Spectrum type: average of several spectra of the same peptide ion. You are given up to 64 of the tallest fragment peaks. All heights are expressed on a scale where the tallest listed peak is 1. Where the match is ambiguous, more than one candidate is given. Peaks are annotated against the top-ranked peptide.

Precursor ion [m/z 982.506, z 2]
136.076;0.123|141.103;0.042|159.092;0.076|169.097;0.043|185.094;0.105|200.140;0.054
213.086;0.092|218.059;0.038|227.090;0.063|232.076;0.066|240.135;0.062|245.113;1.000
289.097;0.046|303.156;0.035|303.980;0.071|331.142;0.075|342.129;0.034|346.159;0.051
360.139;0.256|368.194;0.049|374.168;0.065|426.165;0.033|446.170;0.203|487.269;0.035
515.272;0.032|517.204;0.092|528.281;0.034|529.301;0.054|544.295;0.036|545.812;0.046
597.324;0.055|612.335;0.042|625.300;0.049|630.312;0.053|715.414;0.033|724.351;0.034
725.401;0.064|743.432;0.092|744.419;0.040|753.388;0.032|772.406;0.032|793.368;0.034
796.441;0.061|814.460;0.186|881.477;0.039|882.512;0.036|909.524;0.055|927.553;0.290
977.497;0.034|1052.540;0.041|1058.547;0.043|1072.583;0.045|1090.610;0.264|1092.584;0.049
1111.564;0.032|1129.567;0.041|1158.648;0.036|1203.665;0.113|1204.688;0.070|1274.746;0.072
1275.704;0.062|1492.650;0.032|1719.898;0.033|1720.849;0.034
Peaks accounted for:
y2	245.113
y3	360.139
b2	200.140
b5	529.301
b7	743.432
b8	814.460
b9	927.553
b10	1090.610
b10²⁺	545.812
b12	1274.746
b16	1719.898
y3-H2O	342.129
b6-H2O	612.335
b7-H2O	725.401
b8-H2O	796.441
b9-H2O	909.524
b10-H2O	1072.583
internal-DP-CO	185.094
internal-DP	213.086
internal-C(+57.02)G	218.059
internal-AC(+57.02)	232.076
internal-AC(+57.02)G	289.097
internal-C(+57.02)GI	331.142
internal-C(+57.02)GID	446.170
imm. Y	136.076
Top candidate: KATLDTLALYLAC(+57.02)GIDPE (very strong)
Calculated monoisotopic mass: 1962.9972 Da
Intensity explained: 65%
Bond coverage: 9 of 17
From protein: Tryptophan--tRNA ligase (trpS, P00954)
Order not shown by the fragments: K1-A2, T3-D5, T6-L7, L11-A12, C13-I15, P17-E18

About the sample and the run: The sample was prepared from Escherichia coli. Spectra were acquired by HCD fragmentation.